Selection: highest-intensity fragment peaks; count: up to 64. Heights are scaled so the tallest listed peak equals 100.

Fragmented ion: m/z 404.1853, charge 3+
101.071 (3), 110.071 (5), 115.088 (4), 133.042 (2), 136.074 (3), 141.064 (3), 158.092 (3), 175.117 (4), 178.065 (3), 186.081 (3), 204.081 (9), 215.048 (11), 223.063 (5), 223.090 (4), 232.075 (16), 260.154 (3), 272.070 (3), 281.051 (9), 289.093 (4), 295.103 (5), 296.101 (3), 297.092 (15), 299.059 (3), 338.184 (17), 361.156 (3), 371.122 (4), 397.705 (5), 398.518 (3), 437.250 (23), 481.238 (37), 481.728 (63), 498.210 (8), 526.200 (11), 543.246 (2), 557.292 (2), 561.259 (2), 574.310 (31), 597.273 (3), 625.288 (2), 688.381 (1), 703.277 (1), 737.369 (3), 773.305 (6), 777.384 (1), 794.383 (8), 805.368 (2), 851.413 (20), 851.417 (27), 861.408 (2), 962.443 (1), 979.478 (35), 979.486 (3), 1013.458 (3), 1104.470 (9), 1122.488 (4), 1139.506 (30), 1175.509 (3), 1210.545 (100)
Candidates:
- AC[Carbamidomethyl]QGGYHVYR, probability 0.99
PTMs: carbamidomethylation on C2
Mass error: -0.7 ppm
Share of listed intensity explained: 66%
Cleavages seen: 9 of 9
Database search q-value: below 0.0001
Observed mass: 1209.534 Da
Marked peaks: 1210.545 [parent], 481.728 [y8-NH3++], 979.478 [y8], 574.310 [y4], 1139.506 [y9], 851.417 [y7], 437.250 [y3], 338.184 [y2], 232.075 [b2], 204.081 [a2], 794.383 [y6], 397.705 [y6++], 110.071 [H immonium], 1122.488 [y9-NH3], 175.117 [y1], 101.071 [Q immonium], 398.518 [parent-NH3+++], 737.369 [y5], 136.074 [Y immonium], 158.092 [y1-NH3], 133.042 [C(cam) immonium], 557.292 [y4-NH3], 962.443 [y8-NH3]

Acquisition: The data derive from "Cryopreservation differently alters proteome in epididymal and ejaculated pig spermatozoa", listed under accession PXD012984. Derived from Sus scrofa domesticus. Sample conditions: material: spermatozoa. Proteolytic enzyme: trypsin. The experiment used TripleTOF 5600 as its mass spectrometer.